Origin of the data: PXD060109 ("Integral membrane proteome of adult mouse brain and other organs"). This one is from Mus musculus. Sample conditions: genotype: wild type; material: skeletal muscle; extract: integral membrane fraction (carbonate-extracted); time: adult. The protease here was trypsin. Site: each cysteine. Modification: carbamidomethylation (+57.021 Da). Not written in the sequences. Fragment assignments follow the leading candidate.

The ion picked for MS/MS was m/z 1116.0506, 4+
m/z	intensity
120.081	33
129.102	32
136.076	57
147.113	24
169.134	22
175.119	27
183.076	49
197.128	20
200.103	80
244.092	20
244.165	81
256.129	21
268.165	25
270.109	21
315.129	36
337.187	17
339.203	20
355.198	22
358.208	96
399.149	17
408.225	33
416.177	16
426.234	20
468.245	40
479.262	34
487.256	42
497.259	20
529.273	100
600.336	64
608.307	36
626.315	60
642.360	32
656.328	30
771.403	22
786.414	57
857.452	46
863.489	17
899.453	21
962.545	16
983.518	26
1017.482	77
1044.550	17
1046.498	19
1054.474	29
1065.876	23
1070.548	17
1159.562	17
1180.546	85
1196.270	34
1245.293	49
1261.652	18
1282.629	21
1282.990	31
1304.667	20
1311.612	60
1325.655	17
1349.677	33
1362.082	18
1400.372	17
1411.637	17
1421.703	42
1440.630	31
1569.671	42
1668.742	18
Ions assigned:
| m/z | ion |
|---|---|
| 175.119 | y1 +R |
| 529.273 | y4 +PQE |
| 642.360 | y5 +L |
| 771.403 | y6 +E |
| 899.453 | y7 +Q |
| 1046.498 | y8 +M[+15.9949] |
| 1159.562 | y9 +L |
| 1180.546 | y19++ |
| 1282.629 | y32+++ |
| 1325.655 | y33+++ +E |
| 200.103 | b2 +AQ |
| 315.129 | b3 +D |
| 416.177 | b4 +T |
| 1421.703 | y11-CH4SO |
| 183.076 | b2-NH3 |
| 399.149 | b4-NH3 |
| 339.203 | internal LPQ |
| 408.225 | internal LFF |
| 468.245 | internal QELP |
| 120.081 | immonium F |
| 136.076 | immonium Y |
Likeliest peptide: AQDTAELFFEDVRLPANALLGEENKGFYYLM[+15.9949]QELPQER
Certainty: 90%
Formula: C200H302N50O64S
Monoisotopic mass: 4460.1635 Da
Precursor error: +2.2 ppm
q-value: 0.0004
Protein match: Long-chain specific acyl-CoA dehydrogenase, mitochondrial (Acadl, P51174)
Residues: 255-292
Organism: Mus musculus
Observed mass: 4460.173 Da
Order taken from the database: A1-Q2, L7-L19, L20-Y29, P35-E37